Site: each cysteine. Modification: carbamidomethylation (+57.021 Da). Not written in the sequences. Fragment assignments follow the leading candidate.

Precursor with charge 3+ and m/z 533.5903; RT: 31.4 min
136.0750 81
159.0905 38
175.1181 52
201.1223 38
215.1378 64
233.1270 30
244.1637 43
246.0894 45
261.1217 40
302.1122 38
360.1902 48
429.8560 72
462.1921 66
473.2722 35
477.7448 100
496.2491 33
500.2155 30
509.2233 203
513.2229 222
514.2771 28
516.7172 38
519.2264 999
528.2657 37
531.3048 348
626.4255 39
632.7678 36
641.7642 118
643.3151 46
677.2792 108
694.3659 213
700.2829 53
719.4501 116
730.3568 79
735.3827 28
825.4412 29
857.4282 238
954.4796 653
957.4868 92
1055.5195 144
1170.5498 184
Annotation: 136.0750 (immonium Y), 159.0905 (immonium W), 175.1181 (y1), 215.1378 (a2), 233.1270 (int. PY-CO), 261.1217 (int. PY), 302.1122 (int. WD), 477.7448 (y7++), 514.2771 (y4-NH3), 528.2657 (y8++), 531.3048 (y4), 694.3659 (y5), 857.4282 (y6), 954.4796 (y7), 1055.5195 (y8), 1170.5498 (y9)
Rank 1: LEWDTPYYPMKR, 0.99
Mass error: -6.8 ppm
Protein match: UDP-glucose 6-dehydrogenase (PPAR00522_LOCUS13861, A0A7S0YIZ8)

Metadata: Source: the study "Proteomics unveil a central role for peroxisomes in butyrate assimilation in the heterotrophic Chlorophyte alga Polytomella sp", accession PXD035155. Source species: Polytomella sp. SAG 198.80. Sample details: strain: SAG 198.80; material: cells; medium: HAP medium with acetate (1 gC/L); time: exponential growth phase. The protein sample was treated with trypsin for digestion. These spectra were measured on Q Exactive HF.